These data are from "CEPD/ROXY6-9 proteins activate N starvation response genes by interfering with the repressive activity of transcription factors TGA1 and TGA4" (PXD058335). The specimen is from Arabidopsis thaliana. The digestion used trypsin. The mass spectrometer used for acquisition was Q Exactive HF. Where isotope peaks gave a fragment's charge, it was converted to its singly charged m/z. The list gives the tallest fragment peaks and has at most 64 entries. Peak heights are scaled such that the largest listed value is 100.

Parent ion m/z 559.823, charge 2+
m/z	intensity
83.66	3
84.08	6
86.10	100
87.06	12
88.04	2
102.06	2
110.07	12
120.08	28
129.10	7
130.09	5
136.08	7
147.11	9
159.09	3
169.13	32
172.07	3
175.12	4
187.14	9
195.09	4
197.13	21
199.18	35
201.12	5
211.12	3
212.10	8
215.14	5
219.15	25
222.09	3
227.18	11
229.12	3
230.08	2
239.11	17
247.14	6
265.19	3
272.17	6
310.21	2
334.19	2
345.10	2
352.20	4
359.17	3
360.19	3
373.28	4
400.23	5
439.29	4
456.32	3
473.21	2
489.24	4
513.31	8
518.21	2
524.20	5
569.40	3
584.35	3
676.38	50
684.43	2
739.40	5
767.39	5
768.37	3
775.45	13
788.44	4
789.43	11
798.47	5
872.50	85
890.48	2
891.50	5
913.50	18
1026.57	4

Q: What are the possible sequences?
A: VFPVYLQPR (prob. 0.99)

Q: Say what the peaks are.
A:
- 86.10: imm(L/I)
- 120.08: imm(F)
- 136.08: imm(Y)
- 169.13: PV-CO internal
- 175.12: y1
- 197.13: PV internal
- 219.15: a2
- 247.14: b2
- 272.17: y2
- 400.23: y3
- 513.31: y4
- 676.38: y5
- 775.45: y6
- 872.50: y7

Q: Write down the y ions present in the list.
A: y1, y2, y3, y4, y5, y6 and y7.